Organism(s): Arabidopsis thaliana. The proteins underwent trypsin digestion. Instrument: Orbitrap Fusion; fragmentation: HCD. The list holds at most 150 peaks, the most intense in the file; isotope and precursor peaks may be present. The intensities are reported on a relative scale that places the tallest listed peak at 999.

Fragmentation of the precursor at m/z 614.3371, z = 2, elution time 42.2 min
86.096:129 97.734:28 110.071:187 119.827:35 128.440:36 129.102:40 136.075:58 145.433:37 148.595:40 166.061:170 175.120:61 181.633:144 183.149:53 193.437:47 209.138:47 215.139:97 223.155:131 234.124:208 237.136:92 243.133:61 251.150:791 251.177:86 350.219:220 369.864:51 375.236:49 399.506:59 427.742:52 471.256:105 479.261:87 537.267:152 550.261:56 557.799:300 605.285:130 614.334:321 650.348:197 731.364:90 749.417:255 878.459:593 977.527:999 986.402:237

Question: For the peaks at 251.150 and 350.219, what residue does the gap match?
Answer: Measured gap 99.069 versus residue mass 99.068: a match to valine (V).

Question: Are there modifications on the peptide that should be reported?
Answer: The answer is no.

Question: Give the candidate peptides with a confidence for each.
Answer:
1. LHVEVLSTSSR (0.99)

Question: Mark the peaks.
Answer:
- 86.096: imm(L/I)
- 110.071: imm(H)
- 175.120: y(1)+
- 209.138: internal HV-CO
- 223.155: a(2)+
- 237.136: internal HV
- 251.150: b(2)+
- 350.219: b(3)+
- 479.261: b(4)+
- 537.267: y(5)+
- 557.799: y(10)++
- 650.348: y(6)+
- 749.417: y(7)+
- 878.459: y(8)+
- 977.527: y(9)+

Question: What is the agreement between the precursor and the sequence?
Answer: Referenced to the computed m/z of 614.3382, the error is -1.8 ppm.